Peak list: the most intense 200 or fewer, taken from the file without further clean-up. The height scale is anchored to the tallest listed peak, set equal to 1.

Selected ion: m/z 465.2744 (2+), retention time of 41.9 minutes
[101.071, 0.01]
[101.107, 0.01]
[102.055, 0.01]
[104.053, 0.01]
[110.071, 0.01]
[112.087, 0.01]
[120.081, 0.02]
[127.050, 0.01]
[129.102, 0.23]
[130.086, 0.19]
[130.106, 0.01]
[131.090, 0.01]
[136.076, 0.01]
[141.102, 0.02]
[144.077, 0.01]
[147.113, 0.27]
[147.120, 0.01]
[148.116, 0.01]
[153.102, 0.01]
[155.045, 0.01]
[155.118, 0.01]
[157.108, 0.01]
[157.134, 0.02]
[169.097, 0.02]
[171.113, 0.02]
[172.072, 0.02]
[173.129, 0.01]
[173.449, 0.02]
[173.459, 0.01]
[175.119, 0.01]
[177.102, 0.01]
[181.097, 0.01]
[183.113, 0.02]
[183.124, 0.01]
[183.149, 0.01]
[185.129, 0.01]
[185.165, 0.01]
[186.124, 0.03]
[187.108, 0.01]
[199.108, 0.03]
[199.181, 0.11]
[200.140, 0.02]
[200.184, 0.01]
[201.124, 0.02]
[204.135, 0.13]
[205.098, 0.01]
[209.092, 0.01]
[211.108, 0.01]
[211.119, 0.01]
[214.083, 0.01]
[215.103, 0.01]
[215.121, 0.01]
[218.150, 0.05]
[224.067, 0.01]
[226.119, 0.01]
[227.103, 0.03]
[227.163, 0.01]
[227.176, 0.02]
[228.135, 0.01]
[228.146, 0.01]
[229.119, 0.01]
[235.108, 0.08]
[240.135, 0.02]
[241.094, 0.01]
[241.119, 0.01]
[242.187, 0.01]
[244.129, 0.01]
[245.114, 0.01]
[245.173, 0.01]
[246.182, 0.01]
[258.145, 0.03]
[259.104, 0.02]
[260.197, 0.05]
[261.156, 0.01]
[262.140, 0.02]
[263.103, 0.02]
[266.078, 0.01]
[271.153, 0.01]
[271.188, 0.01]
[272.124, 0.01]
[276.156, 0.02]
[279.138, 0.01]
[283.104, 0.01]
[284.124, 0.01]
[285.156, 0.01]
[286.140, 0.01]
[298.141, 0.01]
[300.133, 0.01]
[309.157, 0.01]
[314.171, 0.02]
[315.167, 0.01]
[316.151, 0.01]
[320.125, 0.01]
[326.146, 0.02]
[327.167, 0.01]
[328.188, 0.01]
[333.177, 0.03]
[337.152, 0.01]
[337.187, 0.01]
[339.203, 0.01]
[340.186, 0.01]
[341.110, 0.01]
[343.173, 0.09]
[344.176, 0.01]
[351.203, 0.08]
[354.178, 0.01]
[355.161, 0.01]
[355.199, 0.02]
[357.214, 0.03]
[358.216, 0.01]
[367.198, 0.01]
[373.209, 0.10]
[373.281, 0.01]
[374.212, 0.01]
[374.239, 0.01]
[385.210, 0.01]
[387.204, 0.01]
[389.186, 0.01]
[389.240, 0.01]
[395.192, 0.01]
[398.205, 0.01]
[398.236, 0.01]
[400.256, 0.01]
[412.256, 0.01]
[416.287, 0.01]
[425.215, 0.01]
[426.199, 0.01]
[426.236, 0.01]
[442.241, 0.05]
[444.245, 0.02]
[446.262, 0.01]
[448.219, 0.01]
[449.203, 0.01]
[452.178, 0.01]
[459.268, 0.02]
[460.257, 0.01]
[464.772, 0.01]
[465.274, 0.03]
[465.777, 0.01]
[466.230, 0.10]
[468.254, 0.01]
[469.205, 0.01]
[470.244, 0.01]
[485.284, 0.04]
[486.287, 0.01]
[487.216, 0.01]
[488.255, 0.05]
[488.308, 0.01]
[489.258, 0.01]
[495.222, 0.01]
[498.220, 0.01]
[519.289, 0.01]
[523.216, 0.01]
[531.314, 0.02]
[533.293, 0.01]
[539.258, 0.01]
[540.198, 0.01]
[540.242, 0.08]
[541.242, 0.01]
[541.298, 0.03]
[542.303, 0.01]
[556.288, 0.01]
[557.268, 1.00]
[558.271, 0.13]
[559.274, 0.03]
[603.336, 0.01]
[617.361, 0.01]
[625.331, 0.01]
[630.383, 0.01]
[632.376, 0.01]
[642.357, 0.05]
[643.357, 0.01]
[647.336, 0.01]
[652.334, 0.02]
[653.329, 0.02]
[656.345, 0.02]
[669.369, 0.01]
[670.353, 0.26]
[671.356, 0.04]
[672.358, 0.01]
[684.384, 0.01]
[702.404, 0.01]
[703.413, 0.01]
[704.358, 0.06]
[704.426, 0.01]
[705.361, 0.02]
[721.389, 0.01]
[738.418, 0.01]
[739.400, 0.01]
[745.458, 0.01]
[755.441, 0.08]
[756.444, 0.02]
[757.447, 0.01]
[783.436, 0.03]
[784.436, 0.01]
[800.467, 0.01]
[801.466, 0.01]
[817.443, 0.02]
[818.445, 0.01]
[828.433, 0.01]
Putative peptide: RADVDIIK
Confidence: very strong, 99%
Modifications: none
Calculated mass: 928.5342 Da
Explained intensity: 59%
Cleavages seen: 6 of 7
From protein: Signal recognition particle receptor FtsY (ftsY, D5RCM6)
Position in protein: 185-192
Neutral mass: 928.534 Da
Identified fragments: 557.268 b5, 147.113 y1, 670.353 b6, 129.102 y1-H2O, 130.086 y1-NH3, 558.271 b5 13C, 199.181 internal II-CO, 343.173 b3, 540.242 b5-NH3, 755.441 a7, 260.197 y2, 642.357 a6, 442.241 b4, 671.356 b6 13C, 783.436 b7, 465.274 p^2, 559.274 b5 13C2, 756.444 a7 13C, 227.176 internal II, 326.146 b3-NH3, 653.329 b6-NH3, 201.124 internal DI-CO, 286.140 internal ADV, 373.281 y3, 702.404 y6, 327.167 b6-NH3^2, 541.242 b5-NH3 13C, 228.146 b2, 242.187 y2-H2O, 131.090 y1-NH3 13C, 539.258 b5-H2O, 148.116 y1 13C, 101.107 immonium K, 672.358 b6 13C2, 784.436 b7 13C, 703.413 y6 13C, 130.106 y1-H2O 13C, 229.119 internal DI, 344.176 b3 13C, 488.308 y4, 187.108 internal DV-CO, 200.184 internal II-CO 13C, 465.777 p^2 13C, 112.087 immonium R-NH3, 215.103 internal DV, 425.215 b4-NH3, 328.188 internal VDI, 211.119 b2-NH3, 643.357 a6 13C, 757.447 a7 13C2, 279.138 b5^2
Likely co-fragmented peptide: KEVMPAPTPAPEK, 3+, precursor 465.58. Ions: 258.145 b2, 276.156 y2, 357.214 b3, 373.209 y3, 444.245 y4, 488.255 b4, 541.298 y5, 656.345 b6, 739.400 y7

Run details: Sampled organism(s): Fusobacterium nucleatum subsp. nucleatum ATCC 23726. Conditions of this sample: strain: ATCC 23726; material: cells; genome: NZ_CP028109.1. Enzyme used for proteolysis: trypsin. Tandem mass spectra were obtained on Orbitrap Fusion by means of HCD fragmentation.